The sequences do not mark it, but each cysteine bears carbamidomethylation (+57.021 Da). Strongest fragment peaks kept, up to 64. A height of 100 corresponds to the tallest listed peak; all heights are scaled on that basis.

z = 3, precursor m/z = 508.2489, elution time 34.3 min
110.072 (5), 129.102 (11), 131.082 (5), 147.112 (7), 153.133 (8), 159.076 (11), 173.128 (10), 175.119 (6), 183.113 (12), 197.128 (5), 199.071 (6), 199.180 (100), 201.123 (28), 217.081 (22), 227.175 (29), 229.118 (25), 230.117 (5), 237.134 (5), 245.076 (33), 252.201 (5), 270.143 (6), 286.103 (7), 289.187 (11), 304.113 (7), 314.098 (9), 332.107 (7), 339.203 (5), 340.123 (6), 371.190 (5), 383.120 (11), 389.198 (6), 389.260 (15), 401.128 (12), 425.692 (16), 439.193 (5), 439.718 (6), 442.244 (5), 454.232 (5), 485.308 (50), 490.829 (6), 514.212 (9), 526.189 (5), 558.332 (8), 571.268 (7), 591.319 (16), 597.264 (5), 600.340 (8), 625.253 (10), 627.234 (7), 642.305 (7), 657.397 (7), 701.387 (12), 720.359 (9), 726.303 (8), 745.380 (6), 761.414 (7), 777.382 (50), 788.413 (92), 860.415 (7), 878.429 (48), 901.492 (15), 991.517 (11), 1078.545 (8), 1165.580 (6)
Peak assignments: 153.13 = y1 +K[Label:13C(6)] | 252.20 = y2 +V | 389.26 = y3 +H | 591.32 = y5 +SD | 720.36 = y6 +E | 777.38 = y7 +G | 389.20 = y7 2+ | 878.43 = y8 +T | 439.72 = y8 2+ | 991.52 = y9 +L | 1078.55 = y10 +S | 1165.58 = y11 +S | 229.12 = b2 +ID | 860.42 = y8-H2O | 514.21 = b5-H2O | 201.12 = a2 | 286.10 = internal ESS-H2O | 304.11 = internal ESS | 314.10 = internal DES-H2O | 332.11 = internal DES | 340.12 = internal SDH | 439.19 = internal SDHV | 110.07 = imm(H)
Rank 1: IDESSLTGESDHVK[Label:13C(6)]
Est. probability: 99%
Modifications: a heavy SILAC label on K14; Matched intensity: 33%; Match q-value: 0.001; Residues the ladder does not order: I1-D2, S10-D11

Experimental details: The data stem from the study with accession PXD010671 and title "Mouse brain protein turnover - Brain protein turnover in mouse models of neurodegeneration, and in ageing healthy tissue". The sample was obtained from Mus musculus. Sample conditions: medium: heavy lysine (13C6-lysine) diet. Cleavage enzyme: trypsin. For these measurements the instrument was Q Exactive and fragmentation was done by HCD.